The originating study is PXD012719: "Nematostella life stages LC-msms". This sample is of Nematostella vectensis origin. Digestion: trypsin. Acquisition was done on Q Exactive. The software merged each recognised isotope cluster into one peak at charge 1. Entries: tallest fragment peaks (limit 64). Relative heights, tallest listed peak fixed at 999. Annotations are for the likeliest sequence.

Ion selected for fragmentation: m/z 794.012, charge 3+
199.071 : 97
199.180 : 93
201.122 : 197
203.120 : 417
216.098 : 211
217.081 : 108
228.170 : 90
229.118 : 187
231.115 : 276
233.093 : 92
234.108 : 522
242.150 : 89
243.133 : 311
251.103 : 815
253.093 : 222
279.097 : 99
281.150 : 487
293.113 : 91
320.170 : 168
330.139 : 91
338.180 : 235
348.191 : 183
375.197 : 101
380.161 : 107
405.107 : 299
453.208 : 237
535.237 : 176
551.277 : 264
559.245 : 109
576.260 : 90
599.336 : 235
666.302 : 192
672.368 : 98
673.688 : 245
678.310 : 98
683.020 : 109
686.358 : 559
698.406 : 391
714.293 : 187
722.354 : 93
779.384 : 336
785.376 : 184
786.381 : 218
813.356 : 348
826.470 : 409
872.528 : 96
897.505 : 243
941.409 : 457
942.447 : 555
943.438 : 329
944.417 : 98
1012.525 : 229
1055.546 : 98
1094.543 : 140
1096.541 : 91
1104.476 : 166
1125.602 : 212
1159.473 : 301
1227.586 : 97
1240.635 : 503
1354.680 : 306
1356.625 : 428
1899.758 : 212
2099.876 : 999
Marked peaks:
* 281.15 = y(2)
* 201.12 = b(2)
* 338.18 = b(3)
* 453.21 = b(4)
* 714.29 = b(6)
* 813.36 = b(7)
* 941.41 = b(8)
* 1104.48 = b(9)
* 2099.88 = b(18)
* 320.17 = b(3)-H2O
Candidate: SIHDTC[+57.0215]VQYGTC[+57.0215]KDGYVDYV - 0.90
Mods: carbamidomethylation on C6 and carbamidomethylation on C12
Theoretical neutral mass: 2379.0147 Da
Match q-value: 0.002
Precursor neutral mass: 2379.014 Da
Peptide ends: one end was not made by the enzyme